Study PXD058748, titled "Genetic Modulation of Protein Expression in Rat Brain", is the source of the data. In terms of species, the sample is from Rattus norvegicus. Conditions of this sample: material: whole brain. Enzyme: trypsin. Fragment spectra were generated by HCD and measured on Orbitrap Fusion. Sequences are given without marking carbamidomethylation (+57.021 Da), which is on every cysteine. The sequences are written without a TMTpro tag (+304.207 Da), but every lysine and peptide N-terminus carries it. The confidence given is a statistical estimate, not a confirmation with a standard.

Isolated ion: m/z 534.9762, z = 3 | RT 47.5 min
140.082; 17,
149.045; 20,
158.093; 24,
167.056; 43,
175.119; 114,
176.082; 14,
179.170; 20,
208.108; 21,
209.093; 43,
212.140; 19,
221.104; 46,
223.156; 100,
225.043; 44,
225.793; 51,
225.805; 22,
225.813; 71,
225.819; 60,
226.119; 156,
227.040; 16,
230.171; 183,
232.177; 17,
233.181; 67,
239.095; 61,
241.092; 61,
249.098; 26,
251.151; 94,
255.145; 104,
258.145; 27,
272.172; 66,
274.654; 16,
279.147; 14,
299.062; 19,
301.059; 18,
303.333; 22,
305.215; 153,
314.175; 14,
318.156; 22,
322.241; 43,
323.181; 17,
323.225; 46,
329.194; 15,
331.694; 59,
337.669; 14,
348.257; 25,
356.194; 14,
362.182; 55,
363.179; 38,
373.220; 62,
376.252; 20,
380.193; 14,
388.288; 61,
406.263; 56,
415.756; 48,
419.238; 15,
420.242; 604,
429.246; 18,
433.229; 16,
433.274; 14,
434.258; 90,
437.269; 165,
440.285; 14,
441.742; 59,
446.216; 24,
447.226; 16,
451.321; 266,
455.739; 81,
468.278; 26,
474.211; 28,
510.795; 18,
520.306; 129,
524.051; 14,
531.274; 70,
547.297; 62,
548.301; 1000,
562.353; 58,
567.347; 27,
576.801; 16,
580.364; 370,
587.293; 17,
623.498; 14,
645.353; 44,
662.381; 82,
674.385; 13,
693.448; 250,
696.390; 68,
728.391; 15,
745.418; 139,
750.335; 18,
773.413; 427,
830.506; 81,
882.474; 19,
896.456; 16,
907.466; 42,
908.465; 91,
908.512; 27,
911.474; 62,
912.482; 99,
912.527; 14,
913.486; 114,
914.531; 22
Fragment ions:
  451.321 y1 +K
  580.364 y2 +E
  693.448 y3 +L
  830.506 y4 +H
  415.756 y4^2
  420.242 b1 +D
  548.301 b2 +Q
  645.353 b3 +P
  773.413 b4 +Q
  455.739 b5^2 +H
  576.801 b7^2 +LE
  562.353 y2-H2O
  531.274 b2-NH3
  447.226 b5-NH3^2
  520.306 a2
  745.418 a4
  223.156 HL-CO internal
  226.119 QP internal
  251.151 HL internal
  362.182 HLE-H2O internal
  363.179 PQH internal
  380.193 HLE internal
  305.215 tag ion
ID: DQPQHLEK 99%
Modifications: only the fixed ones
Elemental formula: C58[13C]14H117N15[15N]4O21
Monoisotopic mass: 1601.9023 Da
Precursor error: +2.8 ppm
Bond coverage: 7 of 7
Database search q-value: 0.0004
Measured neutral mass: 1601.907 Da